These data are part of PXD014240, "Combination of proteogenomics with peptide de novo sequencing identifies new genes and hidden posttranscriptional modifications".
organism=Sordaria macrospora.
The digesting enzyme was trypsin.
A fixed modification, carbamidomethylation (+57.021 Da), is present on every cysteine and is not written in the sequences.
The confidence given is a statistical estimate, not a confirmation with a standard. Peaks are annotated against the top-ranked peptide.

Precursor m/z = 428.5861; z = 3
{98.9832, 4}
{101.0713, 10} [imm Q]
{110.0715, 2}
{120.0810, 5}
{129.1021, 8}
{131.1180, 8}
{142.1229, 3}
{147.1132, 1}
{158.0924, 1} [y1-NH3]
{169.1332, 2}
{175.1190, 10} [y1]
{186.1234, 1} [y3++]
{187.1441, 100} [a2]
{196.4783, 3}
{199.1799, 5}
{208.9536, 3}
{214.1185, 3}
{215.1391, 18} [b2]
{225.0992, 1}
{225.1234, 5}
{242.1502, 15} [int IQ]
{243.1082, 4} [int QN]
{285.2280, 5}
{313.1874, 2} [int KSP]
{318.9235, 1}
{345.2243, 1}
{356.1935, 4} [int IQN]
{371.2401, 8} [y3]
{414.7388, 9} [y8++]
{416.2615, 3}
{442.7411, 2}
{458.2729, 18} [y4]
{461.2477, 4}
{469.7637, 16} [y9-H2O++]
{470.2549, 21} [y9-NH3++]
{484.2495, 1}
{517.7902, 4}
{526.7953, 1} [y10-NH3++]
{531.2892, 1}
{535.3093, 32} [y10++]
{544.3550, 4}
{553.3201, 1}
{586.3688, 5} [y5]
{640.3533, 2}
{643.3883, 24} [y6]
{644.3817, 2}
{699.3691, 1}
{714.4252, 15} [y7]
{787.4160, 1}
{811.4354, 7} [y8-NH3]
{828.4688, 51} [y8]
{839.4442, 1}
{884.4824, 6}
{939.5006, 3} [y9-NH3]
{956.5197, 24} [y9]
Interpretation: TLIQNAGKSPVR
Match confidence: confident
Runners-up: nothing close
Modifications: none
Formula: C55H98N18O17
Theoretical neutral mass: 1282.7357 Da
Mass error: +0.6 ppm
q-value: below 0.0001
From protein: T-complex protein 1 subunit gamma (SMACR_02519, A0A8S8ZL63)
Residues: 450-461
Protein's organism: Sordaria macrospora
Order taken from the database: T1-L2, P10-V11